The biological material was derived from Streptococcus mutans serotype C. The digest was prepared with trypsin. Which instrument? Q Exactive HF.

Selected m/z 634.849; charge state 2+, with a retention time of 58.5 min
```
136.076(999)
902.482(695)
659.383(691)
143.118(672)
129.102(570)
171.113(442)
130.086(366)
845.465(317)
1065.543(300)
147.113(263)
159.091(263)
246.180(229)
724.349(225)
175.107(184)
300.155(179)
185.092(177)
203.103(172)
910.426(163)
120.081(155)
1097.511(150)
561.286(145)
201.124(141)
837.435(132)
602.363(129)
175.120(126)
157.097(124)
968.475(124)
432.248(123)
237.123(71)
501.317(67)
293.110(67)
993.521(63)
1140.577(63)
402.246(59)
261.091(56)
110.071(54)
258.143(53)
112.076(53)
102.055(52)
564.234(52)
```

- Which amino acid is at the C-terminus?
  Lysine, K.

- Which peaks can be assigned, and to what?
  y1+ = 147.113; y2+ = 246.180; y9+ = 993.521; b8+ = 910.426; y1-H2O+ = 129.102; y1-NH3+ = 130.086; internal DIA = 300.155; F immonium = 120.081; Y immonium = 136.076

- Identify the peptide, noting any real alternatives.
  KFDGYDIALVK (prob. 0.99)

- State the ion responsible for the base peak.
  What appears at m/z 136.076 is Y immonium, namely the immonium ion of tyrosine.

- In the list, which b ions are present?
  b8.

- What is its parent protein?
  Transporter substrate-binding domain-containing protein (IGS65_005615, A0AAX1JZT6), residues 51 to 61.

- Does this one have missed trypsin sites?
  Missed after K1; count 1.